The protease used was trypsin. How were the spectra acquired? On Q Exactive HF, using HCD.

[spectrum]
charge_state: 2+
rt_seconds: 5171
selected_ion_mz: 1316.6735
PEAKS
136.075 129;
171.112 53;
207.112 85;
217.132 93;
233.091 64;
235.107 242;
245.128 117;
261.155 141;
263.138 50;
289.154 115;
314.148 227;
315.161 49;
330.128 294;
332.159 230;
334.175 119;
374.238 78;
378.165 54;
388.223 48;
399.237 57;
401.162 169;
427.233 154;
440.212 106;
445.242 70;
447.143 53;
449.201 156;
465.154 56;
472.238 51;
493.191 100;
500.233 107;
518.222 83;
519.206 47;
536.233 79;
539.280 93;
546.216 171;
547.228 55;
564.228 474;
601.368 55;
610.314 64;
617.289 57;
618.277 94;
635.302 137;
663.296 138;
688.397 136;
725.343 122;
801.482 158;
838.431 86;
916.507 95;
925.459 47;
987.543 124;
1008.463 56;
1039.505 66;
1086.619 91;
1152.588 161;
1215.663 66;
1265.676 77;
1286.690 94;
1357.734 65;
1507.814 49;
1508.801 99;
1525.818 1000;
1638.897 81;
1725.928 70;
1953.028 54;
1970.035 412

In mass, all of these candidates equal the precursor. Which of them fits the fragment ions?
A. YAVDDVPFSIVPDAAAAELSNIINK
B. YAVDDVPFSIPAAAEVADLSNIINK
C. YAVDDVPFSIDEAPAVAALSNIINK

B, sequence YAVDDVPFSIPAAAEVADLSNIINK. Matches among the b and y ions: 14 for A, 19 for B and 14 for C.

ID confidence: very strong, 99%
Identified fragments: 1525.818 (y15), 564.228 (b5), 330.128 (internal VDD), 235.107 (b2), 332.159 (internal PFS), 314.148 (internal PFS-H2O), 546.216 (b5-H2O), 801.482 (y7), 449.201 (b4), 261.155 (y2), 663.296 (b6), 635.302 (a6), 688.397 (y6), 136.075 (Imm-Y), 987.543 (y9), 334.175 (b3), 245.128 (internal PF), 440.212 (internal PAAAE), 1508.801 (y15-NH3), 916.507 (y8), 1286.690 (y12), 539.280 (internal PAAAEV), 217.132 (internal PF-CO), 1086.619 (y10), 207.112 (a2), 1638.897 (y16), 536.233 (a5), 374.238 (y3), 1725.928 (y17), 445.242 (internal PFSI), 1215.663 (y11), 1357.734 (y13), 601.368 (y5), 1953.028 (y19-NH3), 171.112 (internal AV), 1507.814 (y15-H2O)